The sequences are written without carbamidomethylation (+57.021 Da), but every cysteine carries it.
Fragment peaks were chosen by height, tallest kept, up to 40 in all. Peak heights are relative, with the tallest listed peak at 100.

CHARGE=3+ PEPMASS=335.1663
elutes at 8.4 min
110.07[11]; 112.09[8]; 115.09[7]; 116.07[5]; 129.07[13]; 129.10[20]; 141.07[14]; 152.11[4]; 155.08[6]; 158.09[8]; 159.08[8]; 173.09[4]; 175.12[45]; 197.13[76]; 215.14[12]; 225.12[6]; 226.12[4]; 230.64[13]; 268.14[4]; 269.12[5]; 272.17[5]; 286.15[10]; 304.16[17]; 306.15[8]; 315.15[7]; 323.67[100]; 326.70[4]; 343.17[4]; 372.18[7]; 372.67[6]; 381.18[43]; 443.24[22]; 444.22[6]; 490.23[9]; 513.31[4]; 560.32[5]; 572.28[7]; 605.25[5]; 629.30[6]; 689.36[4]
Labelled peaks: 175.12 y1, 304.16 y2, 230.64 y3^2+, 323.67 y5^2+, 381.18 y6^2+, 158.09 y1-17, 286.15 y2-18, 443.24 y3-17, 572.28 y4-17, 629.30 y5-17, 315.15 y5-17^2+, 372.18 y6-18^2+, 372.67 y6-17^2+, 225.12 b2-18, 215.14 a2, 343.17 internal-GER, 112.09 imm R-17
Best candidate: ELDGERER
Probability: 99%
Elemental formula: C39H66N14O17; Monoisotopic mass: 1002.4730 Da; Precursor error: +4.0 ppm; Matched intensity: 58%; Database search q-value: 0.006; From protein: Tropomyosin alpha-4 chain (Tpm4, Q6IRU2); Precursor neutral mass: 1002.477 Da; Order taken from the database: E1-L2, G4-E5

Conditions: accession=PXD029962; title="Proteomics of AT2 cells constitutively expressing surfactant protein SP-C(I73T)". The sample originates from Mus musculus. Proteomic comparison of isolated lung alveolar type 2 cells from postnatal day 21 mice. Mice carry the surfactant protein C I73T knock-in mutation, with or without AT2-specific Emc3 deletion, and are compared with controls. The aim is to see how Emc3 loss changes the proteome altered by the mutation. Conditions of this sample: strain: C57BL/6J; material: isolated lung alveolar type 2 cells; genotype: Sftpc I73T knock-in with Emc3 deletion in AT2 cells (I73T/CreERT;Emc3 flox/flox). The protein sample was treated with trypsin for digestion. Instrument: Q Exactive HF; fragmentation: HCD.